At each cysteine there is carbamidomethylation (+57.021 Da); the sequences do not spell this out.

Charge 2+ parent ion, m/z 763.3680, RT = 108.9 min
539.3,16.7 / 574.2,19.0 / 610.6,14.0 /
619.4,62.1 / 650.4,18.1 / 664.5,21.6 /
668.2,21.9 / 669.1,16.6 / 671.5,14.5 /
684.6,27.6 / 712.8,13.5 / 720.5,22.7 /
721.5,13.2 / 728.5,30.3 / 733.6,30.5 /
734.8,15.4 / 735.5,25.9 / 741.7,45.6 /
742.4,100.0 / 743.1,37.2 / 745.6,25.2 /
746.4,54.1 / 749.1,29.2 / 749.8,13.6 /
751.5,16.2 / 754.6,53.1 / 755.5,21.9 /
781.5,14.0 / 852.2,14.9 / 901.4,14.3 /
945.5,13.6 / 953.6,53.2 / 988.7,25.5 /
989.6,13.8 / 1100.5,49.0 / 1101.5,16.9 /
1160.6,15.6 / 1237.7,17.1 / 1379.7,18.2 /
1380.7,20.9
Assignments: no ion series assigned
Best candidate: unassigned

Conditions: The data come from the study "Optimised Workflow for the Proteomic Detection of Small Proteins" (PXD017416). The sample originates from Bacillus subtilis subsp. subtilis str. 168. Experimental condition: strain: 168 trp+; material: cells; extract: Lys-C digest; method: LTQ Orbitrap Elite, CID. The spectra were recorded with CID fragmentation. MS2 resolution: low (0.5 m/z tolerance).